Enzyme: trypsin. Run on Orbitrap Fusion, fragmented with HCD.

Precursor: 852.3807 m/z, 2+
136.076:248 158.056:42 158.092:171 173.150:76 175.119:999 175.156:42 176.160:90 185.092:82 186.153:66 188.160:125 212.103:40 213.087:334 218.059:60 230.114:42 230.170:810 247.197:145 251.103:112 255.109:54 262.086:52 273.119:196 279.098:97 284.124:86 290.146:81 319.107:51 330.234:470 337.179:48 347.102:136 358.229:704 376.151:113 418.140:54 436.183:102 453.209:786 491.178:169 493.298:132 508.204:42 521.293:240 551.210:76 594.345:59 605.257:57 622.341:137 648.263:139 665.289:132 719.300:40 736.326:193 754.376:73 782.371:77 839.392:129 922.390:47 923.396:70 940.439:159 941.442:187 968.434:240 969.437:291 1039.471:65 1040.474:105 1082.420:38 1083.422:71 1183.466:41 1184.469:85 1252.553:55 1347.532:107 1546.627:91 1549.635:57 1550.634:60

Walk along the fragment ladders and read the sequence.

The neutral mass is 1702.747 Da for the 2+ precursor at m/z 852.3807.

Reading the y ions from the C-terminus, with water plus a proton (19.018) as the start:
y1 175.119: +156.101 = R
y2 290.146: +115.027 = D
y3 453.209: +163.063 = Y
y5 665.289: +212.080 = a gap (could be D + P, in either order)
y6 736.326: +71.037 = A
y ion 922.390: +186.064 = a gap (could be W, or A + D, or E + G, in either order)
y ion 1082.420: +160.030 = C(+57.02)
y ion 1183.466: +101.046 = T
Spacing between the final y ion and MH+: 520.29 = a gap (could be Q + Y, after taking off the terminal +229.16, in either order)

b series from the N-terminal end, starting value H+ (1.007):
b1 358.229: +357.222 = Q with the terminal +229.16
b2 521.293: +163.064 = Y
b3 622.341: +101.048 = T
b4 782.371: +160.030 = C(+57.02)
b5 839.392: +57.021 = G
b6 968.434: +129.042 = E
b7 1039.471: +71.037 = A

The steps fix (+229.16)-QYTC(+57.02)GEA[212.080]YDR, where a mass stands for residues that they leave open.

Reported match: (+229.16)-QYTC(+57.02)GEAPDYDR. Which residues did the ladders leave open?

- PD: calculated 212.080, observed 212.080
Total: 1702.746 Da calculated, 1702.747 Da from the precursor.

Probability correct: 0.99
Fragment matches: imm. Y = 136.076, y1-NH3 = 158.092, y1 = 175.119, PD-CO internal = 185.092, PD internal = 213.087, C(+57.02)G internal = 218.059, intact tag = 230.170, DY-CO internal = 251.103, TC(+57.02) internal = 262.086, y2-NH3 = 273.119, DY internal = 279.098, APD internal = 284.124, y2 = 290.146, TC(+57.02)G internal = 319.107, a1 = 330.234, C(+57.02)GE internal = 347.102, b1 = 358.229, PDY internal = 376.151, C(+57.02)GEA internal = 418.140, y3-NH3 = 436.183, y3 = 453.209, PDYD internal = 491.178, a2 = 493.298, b2 = 521.293, y4-NH3 = 551.210, a3 = 594.345, b3 = 622.341, y5-NH3 = 648.263, y5 = 665.289, y6-NH3 = 719.300, y6 = 736.326, a4 = 754.376, b4 = 782.371, b5 = 839.392, y8 = 922.390, a6 = 940.439, a6 13C = 941.442, b6 = 968.434, b6 13C = 969.437, b7 = 1039.471, y9 = 1082.420, y10 = 1183.466